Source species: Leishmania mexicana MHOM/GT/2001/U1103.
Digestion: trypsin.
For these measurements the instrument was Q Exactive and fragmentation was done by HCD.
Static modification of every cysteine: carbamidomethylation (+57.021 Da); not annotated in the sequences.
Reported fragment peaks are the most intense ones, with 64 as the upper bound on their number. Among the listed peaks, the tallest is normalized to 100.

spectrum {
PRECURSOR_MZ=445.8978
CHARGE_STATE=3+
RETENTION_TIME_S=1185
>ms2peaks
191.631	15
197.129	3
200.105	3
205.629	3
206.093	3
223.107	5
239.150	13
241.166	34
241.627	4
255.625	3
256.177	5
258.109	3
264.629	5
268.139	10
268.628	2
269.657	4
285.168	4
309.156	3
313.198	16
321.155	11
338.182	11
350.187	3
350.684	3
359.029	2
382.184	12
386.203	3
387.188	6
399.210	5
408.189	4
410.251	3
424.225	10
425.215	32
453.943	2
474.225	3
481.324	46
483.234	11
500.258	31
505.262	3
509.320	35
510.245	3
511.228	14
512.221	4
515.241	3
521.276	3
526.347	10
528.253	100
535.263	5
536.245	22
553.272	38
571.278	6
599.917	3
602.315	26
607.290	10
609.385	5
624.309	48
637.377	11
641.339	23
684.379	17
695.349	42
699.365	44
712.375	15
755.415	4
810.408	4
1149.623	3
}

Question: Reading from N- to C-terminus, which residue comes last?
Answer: R = arginine.

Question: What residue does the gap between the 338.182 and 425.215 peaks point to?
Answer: The residue mass of serine (S) is 87.032, which matches the gap of 87.033.

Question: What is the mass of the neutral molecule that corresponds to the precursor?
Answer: The neutral mass is 1334.672 Da, from (m/z − 1.00728) × 3.

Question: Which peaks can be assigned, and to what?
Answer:
* 338.182 = y2
* 425.215 = y3
* 553.272 = y4
* 624.309 = y5
* 695.349 = y6
* 285.168 = b2
* 399.210 = b3
* 528.253 = b4
* 264.629 = b4++
* 641.339 = b5
* 712.375 = b6
* 321.155 = y2-NH3
* 408.189 = y3-NH3
* 535.263 = y4-H2O
* 536.245 = y4-NH3
* 268.628 = y4-NH3++
* 607.290 = y5-NH3
* 268.139 = b2-NH3
* 382.184 = b3-NH3
* 510.245 = b4-H2O
* 511.228 = b4-NH3
* 255.625 = b4-H2O++
* 500.258 = a4
* 684.379 = a6
* 200.105 = AQ internal

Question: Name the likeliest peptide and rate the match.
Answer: QRNELAAQSYR
Assignment confidence: near certain
Probable second peptide in the scan: VRGPVQPPTQEK (3+), giving b2 256.177, b3 313.198, b4 410.251, y4 505.262, b5 509.320, y5 602.315, b6 637.377, y6 699.365